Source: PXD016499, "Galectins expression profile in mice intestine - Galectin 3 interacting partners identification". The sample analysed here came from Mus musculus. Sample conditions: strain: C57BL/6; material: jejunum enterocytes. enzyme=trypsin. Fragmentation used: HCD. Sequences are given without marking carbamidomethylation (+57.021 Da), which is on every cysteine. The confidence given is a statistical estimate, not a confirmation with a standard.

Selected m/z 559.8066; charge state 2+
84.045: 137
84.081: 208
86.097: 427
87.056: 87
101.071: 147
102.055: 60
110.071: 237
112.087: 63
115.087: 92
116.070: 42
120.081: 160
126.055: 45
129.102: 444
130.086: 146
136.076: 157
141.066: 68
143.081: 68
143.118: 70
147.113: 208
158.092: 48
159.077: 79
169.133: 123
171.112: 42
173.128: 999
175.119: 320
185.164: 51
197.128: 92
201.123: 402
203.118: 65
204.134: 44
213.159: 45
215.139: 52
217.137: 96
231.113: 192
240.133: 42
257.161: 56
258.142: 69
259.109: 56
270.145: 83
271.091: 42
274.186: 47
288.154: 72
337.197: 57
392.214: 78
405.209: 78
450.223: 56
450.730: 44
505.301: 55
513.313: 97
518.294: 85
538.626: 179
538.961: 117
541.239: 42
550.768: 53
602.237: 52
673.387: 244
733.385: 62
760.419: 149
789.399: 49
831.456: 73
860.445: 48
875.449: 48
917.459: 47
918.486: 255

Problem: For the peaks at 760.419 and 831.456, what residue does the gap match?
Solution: The difference is 71.037, which corresponds to alanine (A), residue mass 71.037.

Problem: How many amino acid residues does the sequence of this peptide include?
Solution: Residue count: 12.

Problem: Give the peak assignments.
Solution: 147.113 [y1 +K] | 392.214 [y4 +GST] | 505.301 [y5 +L] | 673.387 [y7 +PA] | 337.197 [y7^2] | 760.419 [y8 +S] | 831.456 [y9 +A] | 918.486 [y10 +S] | 201.123 [b2 +SL] | 288.154 [b3 +S] | 129.102 [y1-18] | 130.086 [y1-17] | 270.145 [b3-18] | 173.128 [a2] | 141.066 [internal SA-18] | 143.118 [internal LG-28] | 159.077 [internal SA] | 171.112 [internal LG] | 240.133 [internal LGS-18] | 258.142 [internal LGS] | 84.081 [immonium K-17] | 86.097 [immonium L/I]

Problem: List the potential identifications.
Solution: SLSASPALGSTK 99%

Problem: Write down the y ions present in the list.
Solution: y1, y4, y5, y7, y8, y9 and y10.

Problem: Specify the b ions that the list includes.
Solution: b2 and b3.